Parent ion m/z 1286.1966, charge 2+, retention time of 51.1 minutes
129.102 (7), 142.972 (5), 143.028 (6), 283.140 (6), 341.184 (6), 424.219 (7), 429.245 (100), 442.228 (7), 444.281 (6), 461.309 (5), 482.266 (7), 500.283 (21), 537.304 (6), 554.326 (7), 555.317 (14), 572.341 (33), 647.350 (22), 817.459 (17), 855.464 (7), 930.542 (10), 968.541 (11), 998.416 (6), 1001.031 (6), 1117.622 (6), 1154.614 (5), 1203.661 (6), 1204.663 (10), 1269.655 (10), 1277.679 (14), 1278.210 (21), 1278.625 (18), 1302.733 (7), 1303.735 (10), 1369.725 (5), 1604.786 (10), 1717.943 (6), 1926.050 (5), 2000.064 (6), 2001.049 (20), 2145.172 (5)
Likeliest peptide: KTTLQPGEIWDVSSVLGIFAPGQK
Certainty: 99%
Mods: none; Chemical formula: C118H187N29O35; Calculated mass: 2570.3744 Da; Backbone bonds with an ion: 12 of 23; From protein: Enterotoxin (Amuc_0216, B2UMB0); Location: 376-399; Protein's organism: Akkermansia muciniphila
Ions assigned:
429.245  y4
500.283  y5
647.350  y6
817.459  y8
930.542  y9
1203.661  y12
1302.733  y13
2000.064  y19
444.281  b4
572.341  b5
855.464  b8
968.541  b9
1154.614  b10
1269.655  b11
129.102  y1-18
554.326  b5-18
555.317  b5-17
1277.679  precursor-17^2+
283.140  internal QPG
1303.735  y13 isotope

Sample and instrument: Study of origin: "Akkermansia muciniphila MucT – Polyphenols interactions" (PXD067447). Sample source (organism): Akkermansia muciniphila ATCC BAA-835. Protein digestion was performed with trypsin. The measurements used Orbitrap Exploris 480 as the mass spectrometer and HCD for fragmentation.